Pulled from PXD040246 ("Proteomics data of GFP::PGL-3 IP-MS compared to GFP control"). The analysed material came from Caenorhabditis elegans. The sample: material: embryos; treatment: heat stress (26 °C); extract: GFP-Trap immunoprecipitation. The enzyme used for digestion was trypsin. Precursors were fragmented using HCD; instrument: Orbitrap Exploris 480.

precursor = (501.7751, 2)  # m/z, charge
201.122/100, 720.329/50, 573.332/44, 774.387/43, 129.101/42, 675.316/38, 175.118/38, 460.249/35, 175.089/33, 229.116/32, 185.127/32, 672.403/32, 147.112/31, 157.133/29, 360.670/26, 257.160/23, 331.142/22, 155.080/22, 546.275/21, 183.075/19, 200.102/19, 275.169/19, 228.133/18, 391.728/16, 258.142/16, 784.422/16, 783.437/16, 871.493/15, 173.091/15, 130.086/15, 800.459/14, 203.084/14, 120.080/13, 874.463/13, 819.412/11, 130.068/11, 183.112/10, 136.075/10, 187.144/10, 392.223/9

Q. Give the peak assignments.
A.
y(1)	147.112
y(2)	275.169
y(4)	460.249
y(5)	573.332
y(6)	672.403
y(7)	800.459
y(8)	871.493
b(2)	203.084
b(3)	331.142
y(1)-H2O	129.101
y(1)-NH3	130.086
y(2)-H2O	257.160
y(2)-NH3	258.142
y(7)-NH3	783.437
y(7)-NH3(2+)	392.223
a(2)	175.089

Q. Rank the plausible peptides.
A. MAQVLGQQK
How sure: very strong, 99%

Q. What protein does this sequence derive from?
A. Poly(U)-binding-splicing factor rnp-6 (rnp-6, Q9N3S4), residues 492 to 500.